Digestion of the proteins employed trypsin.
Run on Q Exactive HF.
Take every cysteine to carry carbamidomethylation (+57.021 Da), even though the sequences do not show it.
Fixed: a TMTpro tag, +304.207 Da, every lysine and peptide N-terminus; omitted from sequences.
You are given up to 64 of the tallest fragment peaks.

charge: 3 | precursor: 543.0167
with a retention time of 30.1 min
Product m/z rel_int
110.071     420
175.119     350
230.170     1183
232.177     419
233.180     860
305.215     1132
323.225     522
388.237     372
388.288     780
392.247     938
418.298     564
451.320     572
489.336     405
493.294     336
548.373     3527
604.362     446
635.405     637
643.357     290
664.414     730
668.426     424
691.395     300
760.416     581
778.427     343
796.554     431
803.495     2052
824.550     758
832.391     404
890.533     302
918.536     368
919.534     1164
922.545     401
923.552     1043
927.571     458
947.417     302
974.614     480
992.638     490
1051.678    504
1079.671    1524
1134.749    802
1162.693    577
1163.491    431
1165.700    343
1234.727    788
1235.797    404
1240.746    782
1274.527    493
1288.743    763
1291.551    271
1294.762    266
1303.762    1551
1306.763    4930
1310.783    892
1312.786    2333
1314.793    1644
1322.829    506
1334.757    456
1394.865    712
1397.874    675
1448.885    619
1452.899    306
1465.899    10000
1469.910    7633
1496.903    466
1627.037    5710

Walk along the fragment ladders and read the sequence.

Converting the precursor at m/z 543.0167 (3+) to neutral mass gives 1626.028 Da.

y fragments, read from the C-terminus, starting with one water and one proton (19.018):
y1 451.320: +432.302 = K(+304.21)
y2 548.373: +97.053 = P
y3 635.405: +87.032 = S
y5 803.495: +168.090 = possibly A + P (order not shown)
y6 1235.797: +432.302 = K(+304.21)
Final y -> MH+: 391.24 = S with the terminal +304.21

The b series is read from the N-terminus and starts from a proton (1.007):
b1 392.247: +391.240 = S with the terminal +304.21
b2 824.550: +432.303 = K(+304.21)
b4 992.638: +168.088 = possibly A + P (order not shown)
b5 1079.671: +87.033 = S
Step from the last b ion to MH+ less water: 529.35 = possibly K(+304.21) + P (order not shown)

Sequence with mass gaps: SK[168.088 Da]SPK.

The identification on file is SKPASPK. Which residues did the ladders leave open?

168.088 = PA (calculated 168.090)
The peptide's calculated mass is 1626.029 Da.

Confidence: very strong, 98%
Matched peaks: 305.215 is tag ion, 392.247 is b1, 451.320 is y1, 548.373 is y2, 635.405 is y3, 796.554 is a2, 803.495 is y5, 824.550 is b2, 992.638 is b4, 1051.678 is a5, 1079.671 is b5, 1235.797 is y6, 1627.037 is prec